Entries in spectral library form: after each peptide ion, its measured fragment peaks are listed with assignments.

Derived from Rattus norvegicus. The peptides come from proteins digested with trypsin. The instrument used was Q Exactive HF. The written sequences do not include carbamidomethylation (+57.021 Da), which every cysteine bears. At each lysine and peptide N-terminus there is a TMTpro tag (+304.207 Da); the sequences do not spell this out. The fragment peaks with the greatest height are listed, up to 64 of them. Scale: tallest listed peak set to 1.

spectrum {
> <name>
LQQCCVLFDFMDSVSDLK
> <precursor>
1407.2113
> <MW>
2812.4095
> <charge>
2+
m/z,intensité,attribution
138.055,0.16,
144.066,0.03,
168.066,0.05,
179.170,0.03,
186.076,0.04,
204.087,0.11,
230.170,0.20,
232.177,0.06,
233.180,0.15,
274.092,0.03,
305.215,0.25,cleaved tag
366.140,0.04,
388.288,0.07,
390.304,0.19,a1
418.299,0.57,b1
451.320,0.63,y1
518.362,0.05,a2
546.357,0.43,b2
564.404,0.72,y2
646.420,0.07,a3
674.416,0.34,b3
679.431,0.25,y3
743.436,0.04,
748.454,0.04,y4-H2O
766.464,0.65,y4
806.452,0.09,a4
820.484,0.07,
834.446,0.24,b4
865.532,0.11,y5
903.468,0.11,
934.552,0.04,y6-H2O
952.564,0.49,y6
966.482,0.15,a5
994.477,0.50,b5
1002.536,0.11,
1065.550,0.19,a6
1067.593,0.23,y7
1076.524,0.04,b6-NH3
1093.546,0.66,b6
1178.634,0.08,a7
1198.635,0.17,y8
1206.627,0.58,b7
1207.703,0.06,
1325.705,0.05,a8
1327.691,0.04,y9-H2O
1345.700,0.34,y9
1353.699,0.28,b8
1451.701,0.06,b9-NH3
1460.727,0.25,y10
1468.726,0.50,b9
1587.801,0.04,a10
1607.796,0.26,y11
1615.793,0.12,b10
1720.881,0.22,y12
1746.835,0.05,b11
1819.949,0.05,y13
1861.863,0.15,b12
1948.895,0.05,b13
2140.013,0.03,y15
2250.028,0.08,b16
2653.282,0.03,
2657.302,0.04,
2795.401,0.25,
2813.417,1.00,precursor
}
Posterior probability: 0.99

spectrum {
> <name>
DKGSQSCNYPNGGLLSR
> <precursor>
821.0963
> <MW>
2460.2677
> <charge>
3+
m/z,intensité,attribution
138.055,0.08,
168.065,0.02,
175.119,0.05,y1
204.087,0.05,
230.170,0.05,
233.180,0.04,
262.151,0.02,y2
305.214,0.03,cleaved tag
323.225,0.04,
420.241,0.06,b1
451.320,0.02,
477.299,0.02,
602.361,0.04,y6
716.404,0.04,y7
796.432,0.03,y8-NH3
813.457,0.37,y8
976.521,0.08,y9
996.596,0.03,b4
1090.563,0.06,y10
1096.658,0.02,a5
1124.655,0.05,b5
1165.589,0.02,
1211.686,0.03,b6
1250.595,0.05,y11
1328.634,0.02,
1337.627,0.09,y12
1342.720,0.02,
1371.718,0.04,b7
1457.766,0.04,a8
1459.693,0.02,
1465.690,0.03,y13
1480.756,0.03,
1484.770,0.03,
1485.761,0.19,b8
1491.699,0.04,
1552.721,0.03,y14
1609.737,0.05,y15
1620.828,0.09,a9
1648.823,0.14,b9
1731.942,0.03,
1880.901,0.03,
1884.914,0.03,
1973.963,0.03,b13
2042.041,0.13,y16
2121.974,0.03,
2130.004,0.03,
2139.003,0.03,
2140.002,0.09,
2144.021,0.03,
2147.024,0.02,
2148.029,0.07,
2157.073,0.04,
2167.995,0.02,
2229.097,0.04,
2231.105,0.04,
2270.112,0.05,
2283.114,0.20,
2287.128,0.13,
2300.136,0.82,
2304.148,0.66,
2331.138,0.04,
2425.240,0.02,
2443.249,0.16,
2460.269,1.00,
}
Posterior probability: 0.99

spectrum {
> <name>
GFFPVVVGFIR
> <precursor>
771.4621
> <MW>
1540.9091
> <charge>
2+
m/z,intensité,attribution
120.081,0.05,imm. F
175.119,0.07,y1
197.128,0.01,
230.170,0.03,
233.180,0.02,
271.176,0.02,y2-NH3
296.197,0.02,internal PVV
305.214,0.02,cleaved tag
348.257,0.07,
362.236,0.03,b1
366.268,0.01,
426.750,0.01,
451.320,0.02,
475.267,0.01,y4-NH3
476.285,0.02,
481.309,0.02,a2
492.293,0.02,y4
509.304,0.06,b2
574.335,0.01,y5-NH3
591.362,0.02,y5
599.356,0.01,internal PVVVGF
602.420,0.01,
628.378,0.03,a3
656.373,0.11,b3
690.429,0.02,y6
753.426,0.03,b4
791.425,0.01,
824.498,0.01,a5
852.493,0.08,b5
869.525,0.02,y8-NH3
886.551,0.13,y8
890.495,0.01,
951.563,0.05,b6
1033.620,0.06,y9
1050.630,0.02,b7
1107.652,0.02,b8
1180.688,0.04,y10
1237.709,0.04,
1254.718,0.01,b9
1294.730,0.01,
1309.744,0.05,
1312.754,0.05,
1363.756,0.07,
1367.768,0.10,
1380.778,0.85,
1384.791,1.00,
1411.783,0.12,
1541.916,0.79,precursor
}
Posterior probability: 0.99

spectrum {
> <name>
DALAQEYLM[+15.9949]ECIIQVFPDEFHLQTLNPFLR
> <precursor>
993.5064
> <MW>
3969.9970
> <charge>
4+
m/z,intensité,attribution
110.071,0.04,imm. H
120.081,0.09,imm. F
136.076,0.24,imm. Y
175.119,0.06,y1
200.103,0.05,internal AQ
200.139,0.03,internal QV-CO
213.087,0.04,internal PD
228.134,0.04,internal QV
242.150,0.11,internal IQ
246.127,0.05,internal CI-CO
258.108,0.07,internal QE
261.126,0.04,internal LM[+15.9949]
274.122,0.05,internal CI
277.085,0.11,internal M[+15.9949]E
290.081,0.04,internal EC
341.218,0.07,internal IQV
342.130,0.06,internal PDE
346.107,0.07,
355.234,0.04,internal IIQ
390.169,0.05,internal LM[+15.9949]E
420.241,0.05,b1
437.116,0.07,internal M[+15.9949]EC
451.320,0.05,
459.191,0.06,
489.198,0.05,internal FPDE
491.279,0.08,b2
532.324,0.14,y4
550.200,0.05,internal LM[+15.9949]EC
604.363,0.32,b3
626.257,0.05,internal PDEFH
646.368,0.09,y5
675.400,0.43,b4
692.425,0.04,
739.341,0.05,internal PDEFHL
759.452,0.06,y6
803.458,0.35,b5
860.499,0.16,y7
932.501,0.91,b6
988.558,0.31,y8
1067.571,0.06,a7
1095.565,0.65,b7
1101.642,0.30,y9
1195.575,0.04,
1208.649,0.48,b8
1238.701,0.31,y10
1355.684,0.17,b9
1385.770,0.16,y11
1437.755,0.03,
1484.727,0.09,b10
1489.751,0.06,
1496.800,0.04,y12-H2O
1514.812,0.13,y12
1552.756,0.09,
1580.758,0.05,b11-CH4SO
1629.840,0.06,y13
1708.875,0.06,y14-H2O
1726.891,1.00,y14
1855.941,0.06,y15-H2O
1873.960,0.67,y15
1973.029,0.21,y16
2084.065,0.29,y17-NH3
2101.088,0.10,y17
2179.137,0.03,
2214.172,0.18,y18
}
Posterior probability: 0.99